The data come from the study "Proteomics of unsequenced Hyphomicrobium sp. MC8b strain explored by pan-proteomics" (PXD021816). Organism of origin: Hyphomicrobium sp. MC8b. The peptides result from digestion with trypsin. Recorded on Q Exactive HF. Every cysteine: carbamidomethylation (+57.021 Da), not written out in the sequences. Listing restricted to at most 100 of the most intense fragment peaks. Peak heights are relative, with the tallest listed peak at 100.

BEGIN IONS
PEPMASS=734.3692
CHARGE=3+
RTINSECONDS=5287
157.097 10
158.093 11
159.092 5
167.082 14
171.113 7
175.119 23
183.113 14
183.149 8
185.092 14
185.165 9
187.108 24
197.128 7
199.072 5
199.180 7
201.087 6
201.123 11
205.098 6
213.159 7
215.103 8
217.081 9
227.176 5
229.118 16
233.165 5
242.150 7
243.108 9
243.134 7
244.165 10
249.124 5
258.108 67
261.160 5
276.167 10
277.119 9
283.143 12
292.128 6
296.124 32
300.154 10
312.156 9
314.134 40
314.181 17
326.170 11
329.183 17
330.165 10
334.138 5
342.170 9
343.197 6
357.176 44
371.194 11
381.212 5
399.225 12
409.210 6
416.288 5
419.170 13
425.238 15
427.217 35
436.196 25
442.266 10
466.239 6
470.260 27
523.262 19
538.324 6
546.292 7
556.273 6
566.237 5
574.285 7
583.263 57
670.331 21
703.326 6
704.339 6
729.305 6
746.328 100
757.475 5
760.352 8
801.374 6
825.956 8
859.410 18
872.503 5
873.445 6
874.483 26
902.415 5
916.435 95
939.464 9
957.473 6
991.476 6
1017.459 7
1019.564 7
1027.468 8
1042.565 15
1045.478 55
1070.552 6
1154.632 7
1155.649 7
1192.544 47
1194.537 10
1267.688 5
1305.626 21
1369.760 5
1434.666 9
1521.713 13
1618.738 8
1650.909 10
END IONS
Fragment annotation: {"internal PS-CO": 157.097, "y1-NH3": 158.093, "internal PS-H2O": 167.082, "internal GI": 171.113, "y1": 175.119, "internal PS": 185.092, "internal VI-CO": 185.165, "internal SE-H2O": 199.072, "internal IL-CO": 199.180, "internal AQ(+0.98)": 201.087, "internal Q(+0.98)V-CO": 201.123, "internal VI": 213.159, "internal SE": 217.081, "internal IL": 227.176, "internal Q(+0.98)V": 229.118, "internal LF-CO": 233.165, "internal EL": 243.134, "internal FE-CO": 249.124, "b3": 258.108, "internal LF": 261.160, "y2": 276.167, "internal FE": 277.119, "internal PSE-H2O": 296.124, "internal AQ(+0.98)V": 300.154, "internal SEL-H2O": 312.156, "internal PSE": 314.134, "a4": 329.183, "internal SEL": 330.165, "internal FEG": 334.138, "b4": 357.176, "y3-NH3": 419.170, "internal LPSE": 427.217, "y3": 436.196, "a5": 442.266, "b5": 470.260, "y4-NH3": 566.237, "internal PSELF": 574.285, "y4": 583.263, "internal PSELFE": 703.326, "y5-NH3": 729.305, "y5": 746.328, "y13-NH3++": 801.374, "y6": 859.410, "y7": 916.435, "y8-H2O": 1027.468, "y8": 1045.478, "y9": 1192.544, "y10": 1305.626, "y11": 1434.666, "y12": 1521.713, "y13": 1618.738}
Match: GAQ(+0.98)VILPSELFEGIYFCTR (probable, 95%)
Calculated monoisotopic mass: 2200.0874 Da | Error: -0.8 ppm | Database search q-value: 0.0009 | From protein: N-carbamoylputrescine amidase (HYPDE_40043, N0BBN0)